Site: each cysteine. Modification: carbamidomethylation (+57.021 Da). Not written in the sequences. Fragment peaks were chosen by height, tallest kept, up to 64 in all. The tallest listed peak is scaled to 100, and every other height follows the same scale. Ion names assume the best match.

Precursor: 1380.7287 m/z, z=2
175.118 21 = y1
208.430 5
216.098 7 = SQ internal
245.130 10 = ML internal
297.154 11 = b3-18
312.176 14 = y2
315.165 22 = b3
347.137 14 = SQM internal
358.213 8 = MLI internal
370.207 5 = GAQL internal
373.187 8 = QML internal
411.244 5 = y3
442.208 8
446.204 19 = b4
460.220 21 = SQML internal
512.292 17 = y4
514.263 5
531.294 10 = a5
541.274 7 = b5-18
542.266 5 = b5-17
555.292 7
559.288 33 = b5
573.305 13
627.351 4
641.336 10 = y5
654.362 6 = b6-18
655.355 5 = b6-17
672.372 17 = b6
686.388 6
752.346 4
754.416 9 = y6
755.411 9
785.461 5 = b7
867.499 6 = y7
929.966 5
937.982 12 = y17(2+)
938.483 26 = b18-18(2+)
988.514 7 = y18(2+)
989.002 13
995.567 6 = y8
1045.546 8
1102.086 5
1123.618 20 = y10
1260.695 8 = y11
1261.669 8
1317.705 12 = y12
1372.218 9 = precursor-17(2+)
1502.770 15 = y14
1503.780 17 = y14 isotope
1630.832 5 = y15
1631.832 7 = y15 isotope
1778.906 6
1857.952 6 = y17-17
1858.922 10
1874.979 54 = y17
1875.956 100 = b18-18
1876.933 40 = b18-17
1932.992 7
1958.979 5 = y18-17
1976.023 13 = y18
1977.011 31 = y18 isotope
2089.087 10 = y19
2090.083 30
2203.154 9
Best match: VSQMLILTPFQGQGHGAQLLETVHR [confident, 99%]
Mass error: -4.1 ppm
Organism: Mus musculus
Measured neutral mass: 2759.443 Da

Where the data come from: Species sampled: Mus musculus. The sample: material: male germ cells; fraction: fraction 5. Peptides were produced with trypsin as the protease. Measured on Q Exactive HF (HCD).